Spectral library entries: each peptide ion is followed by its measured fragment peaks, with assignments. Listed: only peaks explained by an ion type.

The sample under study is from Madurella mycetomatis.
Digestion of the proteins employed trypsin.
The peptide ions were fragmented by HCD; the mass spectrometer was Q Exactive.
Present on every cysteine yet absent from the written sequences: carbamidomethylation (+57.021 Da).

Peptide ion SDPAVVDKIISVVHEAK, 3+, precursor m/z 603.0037
[175.071, 29] a2
[201.123, 19] y2-NH3
[203.066, 21] b2
[218.150, 24] y2
[268.165, 76] internal PAV
[270.181, 20] internal AVV
[329.182, 20] y3-H2O
[347.193, 22] y3
[366.177, 18] internal VHE
[367.233, 25] internal PAVV
[423.234, 19] internal SVVH
[482.261, 28] internal PAVVD
[484.251, 69] y4
[583.320, 39] y5
[610.359, 18] internal PAVVDK
[665.362, 22] y6-NH3
[682.384, 21] y6
[769.420, 100] y7
[882.503, 91] y8
[995.587, 29] y9
Probability: 0.99